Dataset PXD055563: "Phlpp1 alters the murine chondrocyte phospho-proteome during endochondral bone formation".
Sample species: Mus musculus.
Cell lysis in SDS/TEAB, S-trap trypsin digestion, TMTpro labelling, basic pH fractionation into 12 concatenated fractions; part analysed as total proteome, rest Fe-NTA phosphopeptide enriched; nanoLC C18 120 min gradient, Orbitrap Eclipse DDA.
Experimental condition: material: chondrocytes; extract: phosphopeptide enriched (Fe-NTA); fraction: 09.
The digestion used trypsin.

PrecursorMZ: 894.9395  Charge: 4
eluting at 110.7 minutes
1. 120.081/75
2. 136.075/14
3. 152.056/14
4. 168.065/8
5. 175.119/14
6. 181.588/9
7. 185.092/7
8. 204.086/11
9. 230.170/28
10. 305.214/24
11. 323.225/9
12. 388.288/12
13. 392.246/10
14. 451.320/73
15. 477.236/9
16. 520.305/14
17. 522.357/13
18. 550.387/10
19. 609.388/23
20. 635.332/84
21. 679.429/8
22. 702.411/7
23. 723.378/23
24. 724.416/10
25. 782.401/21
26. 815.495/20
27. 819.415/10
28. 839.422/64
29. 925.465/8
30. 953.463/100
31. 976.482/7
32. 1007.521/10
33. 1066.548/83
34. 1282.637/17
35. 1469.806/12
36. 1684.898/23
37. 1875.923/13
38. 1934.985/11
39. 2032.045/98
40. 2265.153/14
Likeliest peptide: [TMTpro]-SQDFGNLFSFPSYSQK[TMTpro]S[Phospho]EDDSAK[TMTpro]
Probability correct: 80%
Next best: [TMTpro]-SQDFGNLFSFPSYS[Phospho]QK[TMTpro]SEDDSAK[TMTpro], 10%
The site of the modification is ambiguous.
Organism: Mus musculus
Matched peaks (best match):
451.320,y1
522.357,y2
609.388,y3
724.416,y4
392.246,b1
520.305,b2
635.332,b3
782.401,b4
839.422,b5
953.463,b6
1066.548,b7
1469.806,y8-H3PO4
1684.898,y10-H3PO4
1934.985,y12-H3PO4
2032.045,y13-H3PO4
1282.637,b9-H2O
925.465,a6
185.092,int PS
120.081,imm(F)
136.075,imm(Y)
305.214,intact tag